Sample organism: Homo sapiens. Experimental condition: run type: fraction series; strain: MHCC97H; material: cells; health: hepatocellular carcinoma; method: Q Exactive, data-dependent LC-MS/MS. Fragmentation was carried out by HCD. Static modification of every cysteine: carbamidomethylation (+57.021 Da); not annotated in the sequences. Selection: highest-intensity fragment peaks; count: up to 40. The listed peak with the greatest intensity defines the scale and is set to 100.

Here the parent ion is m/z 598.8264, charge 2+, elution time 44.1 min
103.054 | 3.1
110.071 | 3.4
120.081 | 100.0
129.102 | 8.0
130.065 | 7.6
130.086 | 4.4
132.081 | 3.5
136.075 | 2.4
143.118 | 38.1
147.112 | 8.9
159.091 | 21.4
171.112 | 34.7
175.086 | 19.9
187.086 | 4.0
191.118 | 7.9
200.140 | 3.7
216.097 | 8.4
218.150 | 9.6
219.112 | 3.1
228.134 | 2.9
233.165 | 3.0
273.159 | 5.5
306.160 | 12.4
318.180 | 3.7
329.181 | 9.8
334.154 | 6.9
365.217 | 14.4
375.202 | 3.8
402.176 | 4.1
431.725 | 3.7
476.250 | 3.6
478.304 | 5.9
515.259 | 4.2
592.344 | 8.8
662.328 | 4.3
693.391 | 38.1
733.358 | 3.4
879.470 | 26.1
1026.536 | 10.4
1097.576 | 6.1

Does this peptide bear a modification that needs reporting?
No, nothing to report.

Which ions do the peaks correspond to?
ion	m/z
imm(F)	120.081
y1-H2O+	129.102
y1-NH3+	130.086
a2+	143.118
y1+	147.112
imm(W)	159.091
b2+	171.112
internal AF-CO	191.118
y2-H2O+	200.140
internal TN	216.097
y2+	218.150
internal AF	219.112
internal NL	228.134
internal FW-CO	306.160
b3+	318.180
internal TNL	329.181
internal FW	334.154
y3+	365.217
internal NLF	375.202
internal WTN	402.176
y7-NH3++	431.725
internal TNLF	476.250
y4+	478.304
internal WTNL	515.259
y5+	592.344
y6+	693.391
y7+	879.470
y8+	1026.536
y9+	1097.576

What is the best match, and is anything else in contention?
VAFWTNLFAK
Match confidence: confident, 99%
Alternatives: none found

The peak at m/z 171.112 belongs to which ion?
The m/z 171.112 peak is b2+, meaning the first 2 residues (VA), charge 1+.

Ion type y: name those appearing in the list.
y1, y2, y3, y4, y5, y6, y7, y8 and y9.

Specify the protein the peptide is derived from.
Liver carboxylesterase 1 (CES1, P23141), residues 544 to 553.

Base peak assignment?
Ion imm(F) is the peak at m/z 120.081: the immonium ion of phenylalanine.